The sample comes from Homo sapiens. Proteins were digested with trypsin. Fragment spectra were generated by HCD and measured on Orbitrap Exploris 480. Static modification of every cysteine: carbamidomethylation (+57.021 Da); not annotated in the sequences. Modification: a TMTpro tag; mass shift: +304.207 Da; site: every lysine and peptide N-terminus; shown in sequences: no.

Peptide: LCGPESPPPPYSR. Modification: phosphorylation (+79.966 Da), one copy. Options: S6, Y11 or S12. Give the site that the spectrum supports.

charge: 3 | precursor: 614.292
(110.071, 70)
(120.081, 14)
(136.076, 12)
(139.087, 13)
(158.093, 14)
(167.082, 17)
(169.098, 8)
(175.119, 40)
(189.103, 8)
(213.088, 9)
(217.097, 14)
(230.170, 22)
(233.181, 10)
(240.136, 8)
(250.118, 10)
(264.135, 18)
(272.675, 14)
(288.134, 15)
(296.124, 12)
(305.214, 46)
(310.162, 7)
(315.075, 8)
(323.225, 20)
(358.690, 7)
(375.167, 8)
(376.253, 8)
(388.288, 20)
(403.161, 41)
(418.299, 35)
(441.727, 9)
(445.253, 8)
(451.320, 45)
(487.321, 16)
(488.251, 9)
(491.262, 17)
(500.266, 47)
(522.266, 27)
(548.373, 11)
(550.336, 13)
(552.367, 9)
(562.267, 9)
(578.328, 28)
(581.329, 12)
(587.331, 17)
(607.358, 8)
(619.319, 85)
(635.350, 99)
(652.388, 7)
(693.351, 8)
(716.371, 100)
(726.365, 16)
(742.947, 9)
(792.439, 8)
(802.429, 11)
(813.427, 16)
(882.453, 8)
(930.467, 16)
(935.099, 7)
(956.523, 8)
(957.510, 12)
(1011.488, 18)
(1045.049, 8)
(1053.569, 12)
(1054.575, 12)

S6 is the modified position, so the peptide reads LCGPES[Phospho]PPPPYSR. Checked against y(4) at 522.266, y(5) at 619.319 and y(6) at 716.371: S6 fits, no fit for Y11. The ions y(4) at 522.266, y(5) at 619.319 and y(6) at 716.371 fit S6 and not S12.

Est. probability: 99%
Fragment matches: 136.076: immonium Y | 158.093: y(1)-NH3 | 175.119: y(1) | 305.214: cleaved tag | 310.162: y(5)²⁺ | 358.690: y(6)²⁺ | 418.299: b(1) | 441.727: y(8)-H3PO4²⁺ | 522.266: y(4) | 550.336: a(2) | 578.328: b(2) | 607.358: a(3) | 619.319: y(5) | 635.350: b(3) | 716.371: y(6) | 813.427: y(7) | 882.453: y(8)-H3PO4 | 930.467: b(6)-H3PO4 | 1011.488: y(9)-H3PO4